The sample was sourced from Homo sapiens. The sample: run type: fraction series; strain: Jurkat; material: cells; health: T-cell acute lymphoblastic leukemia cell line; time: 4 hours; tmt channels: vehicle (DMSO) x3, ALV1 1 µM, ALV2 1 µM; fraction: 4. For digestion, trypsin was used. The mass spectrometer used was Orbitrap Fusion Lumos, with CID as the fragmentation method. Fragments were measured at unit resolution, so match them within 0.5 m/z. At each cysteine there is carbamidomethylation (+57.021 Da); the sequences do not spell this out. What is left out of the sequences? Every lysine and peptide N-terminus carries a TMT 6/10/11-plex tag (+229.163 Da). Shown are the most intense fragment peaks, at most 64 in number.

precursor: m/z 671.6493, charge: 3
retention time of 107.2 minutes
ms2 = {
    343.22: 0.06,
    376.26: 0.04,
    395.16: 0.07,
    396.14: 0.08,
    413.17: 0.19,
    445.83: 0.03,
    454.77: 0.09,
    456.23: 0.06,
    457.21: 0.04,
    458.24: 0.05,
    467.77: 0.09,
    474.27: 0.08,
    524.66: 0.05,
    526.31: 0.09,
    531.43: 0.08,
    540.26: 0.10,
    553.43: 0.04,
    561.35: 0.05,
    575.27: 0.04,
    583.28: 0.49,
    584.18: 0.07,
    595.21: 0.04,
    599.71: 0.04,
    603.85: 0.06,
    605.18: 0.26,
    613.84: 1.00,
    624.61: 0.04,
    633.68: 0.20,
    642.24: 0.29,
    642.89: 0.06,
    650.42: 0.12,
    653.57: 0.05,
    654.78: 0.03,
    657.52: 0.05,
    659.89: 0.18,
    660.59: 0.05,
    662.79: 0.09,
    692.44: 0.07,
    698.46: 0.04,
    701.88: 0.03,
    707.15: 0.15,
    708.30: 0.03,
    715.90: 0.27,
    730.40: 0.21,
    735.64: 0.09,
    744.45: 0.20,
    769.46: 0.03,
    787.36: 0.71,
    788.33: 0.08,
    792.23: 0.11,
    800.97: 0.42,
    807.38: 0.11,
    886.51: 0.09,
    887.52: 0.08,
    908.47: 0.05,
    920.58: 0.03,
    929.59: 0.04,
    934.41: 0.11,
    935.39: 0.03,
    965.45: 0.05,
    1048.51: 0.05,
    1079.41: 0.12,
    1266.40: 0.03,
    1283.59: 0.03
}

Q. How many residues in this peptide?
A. Length: 16 residues.

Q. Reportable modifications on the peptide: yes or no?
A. No reportable modification.

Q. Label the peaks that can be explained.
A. y3-H2O+ 395.16 | y3-NH3+ 396.14 | y3+ 413.17 | b6++ 454.77 | b2+ 458.24 | y8++ 467.77 | y9++ 524.66 | y4+ 526.31 | b8++ 540.26 | y10++ 553.43 | y5+ 583.28 | y5+ M+1 584.18 | y11++ 603.85 | b9++ 613.84 | b10++ 642.24 | b4+ 692.44 | b11++ 715.90 | y6+ 730.40 | b12++ 744.45 | y7+ 787.36 | y7+ M+1 788.33 | b13++ 800.97 | b5+ 807.38 | b6+ 908.47 | b15++ 929.59 | y8+ 934.41 | y8+ M+1 935.39 | b7+ 965.45 | y9+ 1048.51 | b8+ 1079.41 | b10+ 1283.59

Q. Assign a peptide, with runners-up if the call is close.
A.
#1 NNFSDTGNFGFGIQEH (prob. 0.99)